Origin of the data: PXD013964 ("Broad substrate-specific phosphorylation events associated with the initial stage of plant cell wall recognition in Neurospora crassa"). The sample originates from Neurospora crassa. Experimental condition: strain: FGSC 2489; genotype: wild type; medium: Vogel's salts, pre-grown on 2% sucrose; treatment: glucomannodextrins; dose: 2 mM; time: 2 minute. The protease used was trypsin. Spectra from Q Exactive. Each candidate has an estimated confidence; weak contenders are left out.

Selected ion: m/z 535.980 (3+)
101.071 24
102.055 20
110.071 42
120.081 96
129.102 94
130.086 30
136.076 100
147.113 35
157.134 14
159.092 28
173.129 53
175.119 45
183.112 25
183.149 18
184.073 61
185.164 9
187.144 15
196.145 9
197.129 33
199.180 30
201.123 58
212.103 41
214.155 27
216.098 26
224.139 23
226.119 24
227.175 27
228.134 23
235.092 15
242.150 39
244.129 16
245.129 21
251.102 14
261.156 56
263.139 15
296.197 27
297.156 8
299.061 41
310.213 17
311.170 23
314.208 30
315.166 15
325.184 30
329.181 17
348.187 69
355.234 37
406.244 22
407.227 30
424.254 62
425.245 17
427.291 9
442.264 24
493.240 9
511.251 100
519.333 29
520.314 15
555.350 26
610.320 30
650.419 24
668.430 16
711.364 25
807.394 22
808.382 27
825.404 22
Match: QLLSLIINTVYSNK, very high, 99%
PTMs: none | Chemical formula: C73H124N18O22 | Backbone bonds with an ion: 12 of 13 | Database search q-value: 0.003 | Source protein: Heat shock protein 80 (hsp80, Q1K7L5) | Position in protein: 15-28 | Organism: Neurospora crassa | Precursor neutral mass: 1604.918 Da | Order not shown by the fragments: Q1-L2
Matched peaks:
101.071 24 a1
102.055 20 n/a
110.071 42 n/a
120.081 96 n/a
129.102 94 y1-H2O
130.086 30 y1-NH3
136.076 100 imm. Y
147.113 35 y1
157.134 14 n/a
159.092 28 n/a
173.129 53 internal-LS-CO
175.119 45 n/a
183.112 25 internal-LS-H2O
183.149 18 n/a
184.073 61 n/a
185.164 9 n/a
187.144 15 n/a
196.145 9 n/a
197.129 33 n/a
199.180 30 internal-LL-CO
201.123 58 internal-LS
212.103 41 n/a
214.155 27 a2
216.098 26 internal-NT
224.139 23 b2-H2O
226.119 24 n/a
227.175 27 internal-LL
228.134 23 internal-IN
235.092 15 n/a
242.150 39 b2
244.129 16 y2-NH3
245.129 21 n/a
251.102 14 internal-YS
261.156 56 y2
263.139 15 internal-VY
296.197 27 internal-LLS-H2O
297.156 8 internal-NTV-H2O
299.061 41 n/a
310.213 17 n/a
311.170 23 internal-INT-H2O
314.208 30 internal-LLS
315.166 15 internal-NTV
325.184 30 n/a
329.181 17 internal-INT
348.187 69 y3
355.234 37 b3
406.244 22 n/a
407.227 30 n/a
424.254 62 b4-H2O
425.245 17 n/a
427.291 9 internal-LLSL
442.264 24 b4
493.240 9 y4-H2O
511.251 100 y4
519.333 29 n/a
520.314 15 n/a
555.350 26 b5
610.320 30 y5
650.419 24 b6-H2O
668.430 16 b6
711.364 25 y6
807.394 22 y7-H2O
808.382 27 y7-NH3
825.404 22 y7